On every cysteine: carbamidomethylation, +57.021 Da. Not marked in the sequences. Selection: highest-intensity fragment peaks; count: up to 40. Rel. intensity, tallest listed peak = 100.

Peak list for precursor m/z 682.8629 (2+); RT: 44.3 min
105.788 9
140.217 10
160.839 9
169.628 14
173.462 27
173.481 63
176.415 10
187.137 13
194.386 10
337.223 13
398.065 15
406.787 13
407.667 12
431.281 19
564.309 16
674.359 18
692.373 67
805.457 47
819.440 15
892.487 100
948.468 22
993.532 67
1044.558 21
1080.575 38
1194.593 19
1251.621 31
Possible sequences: {"IGNSTSIQEIFR": 0.99}
Modified residues: none; Chemical formula: C59H97N17O20; Calculated monoisotopic mass: 1363.7096 Da; Cleavages seen: 8 of 11; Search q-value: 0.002; Measured neutral mass: 1363.711 Da; Peptide ends: one end was not made by the enzyme; Order not shown by the fragments: E9-R12
Matched peaks: 564.309 [y(4)] | 692.373 [y(5) +Q] | 805.457 [y(6) +I] | 892.487 [y(7) +S] | 993.532 [y(8) +T] | 1080.575 [y(9) +S] | 1194.593 [y(10) +N] | 1251.621 [y(11) +G] | 674.359 [p-NH3++]

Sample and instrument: Species sampled: Schizosaccharomyces japonicus. The sample was digested using trypsin. The measurements used Orbitrap Fusion as the mass spectrometer and HCD for fragmentation.